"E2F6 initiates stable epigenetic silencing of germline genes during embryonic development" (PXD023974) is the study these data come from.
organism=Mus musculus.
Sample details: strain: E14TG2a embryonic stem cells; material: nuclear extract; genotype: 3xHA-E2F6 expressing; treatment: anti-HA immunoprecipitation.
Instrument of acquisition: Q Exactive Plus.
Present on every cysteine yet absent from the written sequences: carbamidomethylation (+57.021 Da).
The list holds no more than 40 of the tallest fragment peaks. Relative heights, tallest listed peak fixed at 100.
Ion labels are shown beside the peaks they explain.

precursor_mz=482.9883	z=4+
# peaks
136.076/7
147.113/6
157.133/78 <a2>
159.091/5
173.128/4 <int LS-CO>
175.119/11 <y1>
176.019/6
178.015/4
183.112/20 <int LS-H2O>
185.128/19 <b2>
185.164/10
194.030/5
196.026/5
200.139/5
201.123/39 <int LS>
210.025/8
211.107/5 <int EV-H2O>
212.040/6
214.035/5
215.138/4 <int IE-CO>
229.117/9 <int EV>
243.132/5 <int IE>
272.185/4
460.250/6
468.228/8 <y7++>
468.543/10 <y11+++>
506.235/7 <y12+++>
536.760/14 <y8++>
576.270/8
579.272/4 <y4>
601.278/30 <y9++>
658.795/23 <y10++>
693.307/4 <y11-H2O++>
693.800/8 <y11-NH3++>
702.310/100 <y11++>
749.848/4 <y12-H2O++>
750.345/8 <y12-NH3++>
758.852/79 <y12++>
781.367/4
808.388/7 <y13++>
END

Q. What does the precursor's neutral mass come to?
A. From (m/z − 1.00728) × 4 we get 1927.924 Da.

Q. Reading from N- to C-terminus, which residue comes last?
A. It is arginine (R).

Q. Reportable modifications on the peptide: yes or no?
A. No, none.

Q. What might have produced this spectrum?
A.
- AIEVLSDEHAREMCLR (99%)

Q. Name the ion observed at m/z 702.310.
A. Identity of m/z 702.310: y11++ - the last 11 residues (SDEHAREMCLR), charge 2+.